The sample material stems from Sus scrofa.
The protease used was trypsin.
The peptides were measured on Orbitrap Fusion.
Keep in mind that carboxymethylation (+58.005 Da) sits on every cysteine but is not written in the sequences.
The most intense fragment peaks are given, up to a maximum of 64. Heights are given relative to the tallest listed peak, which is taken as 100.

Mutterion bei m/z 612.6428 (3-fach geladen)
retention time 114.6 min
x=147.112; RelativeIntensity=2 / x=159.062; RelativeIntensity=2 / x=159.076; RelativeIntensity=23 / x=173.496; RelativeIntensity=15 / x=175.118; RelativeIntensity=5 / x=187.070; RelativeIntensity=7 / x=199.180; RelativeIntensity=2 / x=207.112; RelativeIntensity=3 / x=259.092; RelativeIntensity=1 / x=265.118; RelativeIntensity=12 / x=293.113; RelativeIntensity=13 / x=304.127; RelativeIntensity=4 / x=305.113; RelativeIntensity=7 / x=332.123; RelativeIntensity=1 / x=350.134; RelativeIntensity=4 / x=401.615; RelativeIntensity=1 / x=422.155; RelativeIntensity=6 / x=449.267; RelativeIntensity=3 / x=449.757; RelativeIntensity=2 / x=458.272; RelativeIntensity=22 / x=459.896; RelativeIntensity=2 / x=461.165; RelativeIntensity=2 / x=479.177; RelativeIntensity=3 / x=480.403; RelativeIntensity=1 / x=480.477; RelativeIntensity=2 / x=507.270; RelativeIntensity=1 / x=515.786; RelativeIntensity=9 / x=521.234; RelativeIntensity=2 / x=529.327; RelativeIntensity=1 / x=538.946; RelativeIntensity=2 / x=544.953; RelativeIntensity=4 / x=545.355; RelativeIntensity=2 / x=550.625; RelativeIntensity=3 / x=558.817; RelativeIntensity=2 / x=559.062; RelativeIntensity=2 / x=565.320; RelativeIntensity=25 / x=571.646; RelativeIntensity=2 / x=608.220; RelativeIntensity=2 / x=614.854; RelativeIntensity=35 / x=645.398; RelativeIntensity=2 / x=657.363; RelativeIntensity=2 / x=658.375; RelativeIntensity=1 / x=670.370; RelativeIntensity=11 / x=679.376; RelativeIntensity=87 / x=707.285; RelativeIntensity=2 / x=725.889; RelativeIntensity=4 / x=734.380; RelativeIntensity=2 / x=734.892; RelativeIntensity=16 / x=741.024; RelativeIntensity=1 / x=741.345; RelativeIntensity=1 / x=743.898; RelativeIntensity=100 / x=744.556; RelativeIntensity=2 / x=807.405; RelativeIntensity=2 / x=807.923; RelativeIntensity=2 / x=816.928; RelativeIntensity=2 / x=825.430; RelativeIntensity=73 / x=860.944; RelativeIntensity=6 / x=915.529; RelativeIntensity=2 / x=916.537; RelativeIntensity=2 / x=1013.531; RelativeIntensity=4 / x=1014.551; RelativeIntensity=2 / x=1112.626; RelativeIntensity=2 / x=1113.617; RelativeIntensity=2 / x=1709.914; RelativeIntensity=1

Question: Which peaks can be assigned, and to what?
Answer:
175.118	y1 +R
545.355	y4 +TLR
915.529	y7 +QLE
458.272	y7(2+)
515.786	y8(2+) +D
565.320	y9(2+) +V
614.854	y10(2+) +V
679.376	y11(2+) +E
743.898	y12(2+) +E
825.430	y13(2+) +Y
550.625	y13(3+)
860.944	y14(2+) +A
187.070	b2 +N(deam)A
350.134	b3 +Y
479.177	b4 +E
608.220	b5 +E
707.285	b6 +V
657.363	y5-NH3
449.267	y7-H2O(2+)
449.757	y7-NH3(2+)
1013.531	y8-NH3
507.270	y8-NH3(2+)
670.370	y11-H2O(2+)
734.892	y12-H2O(2+)
332.123	b3-H2O
461.165	b4-H2O
159.076	a2
259.092	EE internal
265.118	YE-CO internal
293.113	YE internal
422.155	YEE internal
916.537	y7 isotope

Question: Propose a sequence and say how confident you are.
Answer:
- N(deam)AYEEVVDQLETLRR (confidence 99%)